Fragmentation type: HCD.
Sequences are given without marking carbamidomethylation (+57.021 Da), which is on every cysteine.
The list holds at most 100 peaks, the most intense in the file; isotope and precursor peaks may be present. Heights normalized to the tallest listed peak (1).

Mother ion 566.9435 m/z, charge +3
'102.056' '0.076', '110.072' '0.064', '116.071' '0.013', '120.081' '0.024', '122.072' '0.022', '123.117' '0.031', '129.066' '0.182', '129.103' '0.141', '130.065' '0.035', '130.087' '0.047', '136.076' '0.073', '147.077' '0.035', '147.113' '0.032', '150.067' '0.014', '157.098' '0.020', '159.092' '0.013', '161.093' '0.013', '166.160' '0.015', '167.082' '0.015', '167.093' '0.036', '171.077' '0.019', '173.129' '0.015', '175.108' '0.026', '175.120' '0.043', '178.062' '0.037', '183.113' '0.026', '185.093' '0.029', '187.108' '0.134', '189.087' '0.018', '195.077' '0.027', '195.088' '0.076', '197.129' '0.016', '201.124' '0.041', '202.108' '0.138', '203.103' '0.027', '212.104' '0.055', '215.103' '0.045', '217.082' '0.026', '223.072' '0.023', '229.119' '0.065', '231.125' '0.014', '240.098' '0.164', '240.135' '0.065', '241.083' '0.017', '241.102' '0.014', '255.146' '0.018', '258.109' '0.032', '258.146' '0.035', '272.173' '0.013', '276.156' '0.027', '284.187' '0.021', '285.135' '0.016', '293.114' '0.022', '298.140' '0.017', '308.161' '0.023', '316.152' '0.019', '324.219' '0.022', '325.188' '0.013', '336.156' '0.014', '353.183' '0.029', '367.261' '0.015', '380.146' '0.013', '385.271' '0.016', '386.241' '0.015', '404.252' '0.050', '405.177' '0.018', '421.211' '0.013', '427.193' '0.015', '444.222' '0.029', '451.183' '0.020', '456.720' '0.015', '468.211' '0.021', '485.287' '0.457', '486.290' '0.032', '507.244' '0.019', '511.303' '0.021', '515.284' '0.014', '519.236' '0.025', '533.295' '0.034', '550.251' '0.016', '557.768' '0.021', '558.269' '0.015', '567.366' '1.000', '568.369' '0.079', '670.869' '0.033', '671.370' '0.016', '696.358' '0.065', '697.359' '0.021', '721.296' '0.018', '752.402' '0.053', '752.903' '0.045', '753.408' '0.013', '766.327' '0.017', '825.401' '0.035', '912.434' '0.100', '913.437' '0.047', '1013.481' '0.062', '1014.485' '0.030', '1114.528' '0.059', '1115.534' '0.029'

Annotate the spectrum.
147.113 y1 +K; 276.156 y2 +E; 404.252 y3 +K; 533.295 y4 +E; 696.358 y5 +Y; 825.401 y6 +E; 912.434 y7 +S; 456.720 y7²⁺; 1013.481 y8 +T; 507.244 y8²⁺; 1114.528 y9 +T; 557.768 y9²⁺; 258.109 b2 +EQ; 129.103 y1-H2O; 130.087 y1-NH3; 258.146 y2-H2O; 386.241 y3-H2O; 515.284 y4-H2O; 240.098 b2-H2O; 241.083 b2-NH3; 353.183 b3-H2O; 468.211 b4-H2O; 102.056 a1; 298.140 internal-DVT-H2O; 316.152 internal-DVT; 380.146 internal-SEY; 421.211 internal-YEK; 550.251 internal-EYEK; 136.076 Y immonium; 241.102 b2-H2O isotope; 558.269 y9²⁺ isotope; 697.359 y5 isotope; 913.437 y7 isotope; 1014.485 y8 isotope; 1115.534 y9 isotope

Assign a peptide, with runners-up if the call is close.
EQLDVTTSEYEKEK
Confidence: 99%
Also possible: n/a

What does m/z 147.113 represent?
The ion observed at m/z 147.113 is y1. It represents the last residue (K), charge 1+.

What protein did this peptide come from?
60 kDa heat shock protein, mitochondrial (HSPD1, P10809), residues 376 to 389.

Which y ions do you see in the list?
y1, y2, y3, y4, y5, y6, y7, y8 and y9.